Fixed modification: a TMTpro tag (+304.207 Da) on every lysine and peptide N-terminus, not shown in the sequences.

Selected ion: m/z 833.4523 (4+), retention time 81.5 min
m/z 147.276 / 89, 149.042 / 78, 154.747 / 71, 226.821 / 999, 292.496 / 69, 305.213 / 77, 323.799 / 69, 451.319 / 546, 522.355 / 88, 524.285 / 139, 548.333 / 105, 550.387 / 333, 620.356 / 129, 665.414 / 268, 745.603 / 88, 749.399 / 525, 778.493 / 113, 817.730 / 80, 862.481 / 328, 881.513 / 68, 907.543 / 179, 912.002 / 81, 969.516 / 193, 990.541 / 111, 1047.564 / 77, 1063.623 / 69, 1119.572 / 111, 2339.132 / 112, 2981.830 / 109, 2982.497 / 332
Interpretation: DTVEIQGEVDKDWNSVEIDVK
P(correct): 0.99
Modifications: only the fixed ones
Calculated mass: 3329.7813 Da
Precursor mass error: -0.3 ppm
Cleavages seen: 13 of 20
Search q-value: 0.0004
Neutral mass: 3329.780 Da
Fragment annotation: 305.213 whole tag, 451.319 y1, 548.333 int DK, 550.387 y2, 620.356 b3, 665.414 y3, 749.399 b4, 778.493 y4, 862.481 b5, 907.543 y5, 912.002 b11^2+, 969.516 b12^2+, 990.541 b6, 1047.564 b7, 1119.572 b14^2+

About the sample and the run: Enzyme: trypsin. Note that the instrument was Orbitrap Fusion Lumos.